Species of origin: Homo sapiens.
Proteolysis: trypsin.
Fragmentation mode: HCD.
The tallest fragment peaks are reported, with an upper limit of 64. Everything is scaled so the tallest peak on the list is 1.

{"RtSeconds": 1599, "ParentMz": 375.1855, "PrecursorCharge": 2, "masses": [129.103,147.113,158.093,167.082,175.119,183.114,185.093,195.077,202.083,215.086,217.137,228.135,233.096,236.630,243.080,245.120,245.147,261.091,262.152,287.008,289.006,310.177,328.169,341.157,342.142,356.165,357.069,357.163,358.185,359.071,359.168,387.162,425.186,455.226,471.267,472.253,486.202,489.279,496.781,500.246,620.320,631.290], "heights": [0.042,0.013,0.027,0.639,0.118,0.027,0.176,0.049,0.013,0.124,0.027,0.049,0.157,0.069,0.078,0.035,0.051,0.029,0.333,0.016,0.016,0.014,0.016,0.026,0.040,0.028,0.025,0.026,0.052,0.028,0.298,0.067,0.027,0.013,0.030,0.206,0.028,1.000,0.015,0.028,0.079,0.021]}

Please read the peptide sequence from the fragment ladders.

Precursor record: m/z 375.1855 | charge 2+ | neutral mass 748.356 Da.

y ladder as read from the C-terminus, with water plus a proton (19.018) as the base:
y1 175.119: +156.101 = R
y2 262.152: +87.033 = S
y4 489.279: +227.127 = possibly A + R, or L/I + N, or Q + V (order not shown)
y5 620.320: +131.041 = M
Taking the last y ion from MH+ leaves 129.04 = E

So far the sequence reads EM<227.127>SR, with masses in place of the unread parts.

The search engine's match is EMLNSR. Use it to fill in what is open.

227.127 = LN (calculated 227.127)
Calculated mass 748.354 Da; observed 748.356 Da.

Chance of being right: 95%
Ions assigned: 489.279 -> y4; 262.152 -> y2; 359.168 -> y3-NH3; 472.253 -> y4-NH3; 233.096 -> a2; 175.119 -> y1; 620.320 -> y5; 243.080 -> b2-H2O; 236.630 -> y4-NH3++; 358.185 -> y3-H2O; 228.135 -> int LN; 471.267 -> y4-H2O; 261.091 -> b2; 356.165 -> b3-H2O; 158.093 -> y1-NH3; 202.083 -> int NS